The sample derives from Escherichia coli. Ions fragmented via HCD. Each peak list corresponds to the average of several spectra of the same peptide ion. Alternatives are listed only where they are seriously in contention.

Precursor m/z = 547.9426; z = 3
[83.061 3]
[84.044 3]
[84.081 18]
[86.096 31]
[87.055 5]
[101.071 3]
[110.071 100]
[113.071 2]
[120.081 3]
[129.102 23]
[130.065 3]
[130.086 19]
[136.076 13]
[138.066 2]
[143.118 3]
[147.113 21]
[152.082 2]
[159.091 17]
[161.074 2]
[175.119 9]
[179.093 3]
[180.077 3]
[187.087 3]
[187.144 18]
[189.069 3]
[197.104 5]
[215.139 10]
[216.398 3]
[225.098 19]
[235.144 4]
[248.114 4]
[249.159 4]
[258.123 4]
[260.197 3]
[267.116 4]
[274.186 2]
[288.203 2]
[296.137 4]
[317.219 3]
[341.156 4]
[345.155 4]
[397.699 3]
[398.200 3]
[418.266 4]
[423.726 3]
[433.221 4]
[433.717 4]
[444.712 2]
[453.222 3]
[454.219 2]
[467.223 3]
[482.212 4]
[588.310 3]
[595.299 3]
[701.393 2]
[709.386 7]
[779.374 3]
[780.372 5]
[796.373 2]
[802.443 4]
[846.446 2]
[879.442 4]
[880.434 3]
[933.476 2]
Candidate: HSAWLNSHYQTGLK (confidence 99%)
Intensity explained: 70% | Cleavages seen: 11 of 13 | Source protein: Magnesium-transporting ATPase, P-type 1 (mgtA, P0ABB8) | Protein's organism: Escherichia coli | Order not shown by the fragments: H1-S2, Y9-Q10
Ions assigned:
[83.061 3] "none"
[84.044 3] "imm(Q-NH3)"
[84.081 18] "imm(K-NH3)"
[86.096 31] "imm(L/I)"
[87.055 5] "imm(N)"
[101.071 3] "imm(Q)"
[110.071 100] "imm(H)"
[113.071 2] "none"
[120.081 3] "none"
[129.102 23] "y1-H2O"
[130.065 3] "none"
[130.086 19] "y1-NH3"
[136.076 13] "imm(Y)"
[138.066 2] "none"
[143.118 3] "none"
[147.113 21] "y1"
[152.082 2] "none"
[159.091 17] "imm(W)"
[161.074 2] "none"
[175.119 9] "none"
[179.093 3] "none"
[180.077 3] "none"
[187.087 3] "none"
[187.144 18] "none"
[189.069 3] "none"
[197.104 5] "a2"
[215.139 10] "none"
[216.398 3] "none"
[225.098 19] "b2"
[235.144 4] "none"
[248.114 4] "none"
[249.159 4] "none"
[258.123 4] "AW internal"
[260.197 3] "y2"
[267.116 4] "none"
[274.186 2] "none"
[288.203 2] "none"
[296.137 4] "b3"
[317.219 3] "y3"
[341.156 4] "none"
[345.155 4] "SAW internal"
[397.699 3] "none"
[398.200 3] "none"
[418.266 4] "y4"
[423.726 3] "y7++"
[433.221 4] "none"
[433.717 4] "none"
[444.712 2] "none"
[453.222 3] "none"
[454.219 2] "a4"
[467.223 3] "b8++"
[482.212 4] "b4"
[588.310 3] "none"
[595.299 3] "b5"
[701.393 2] "none"
[709.386 7] "y6"
[779.374 3] "none"
[780.372 5] "none"
[796.373 2] "b7"
[802.443 4] "none"
[846.446 2] "y7"
[879.442 4] "none"
[880.434 3] "none"
[933.476 2] "y8"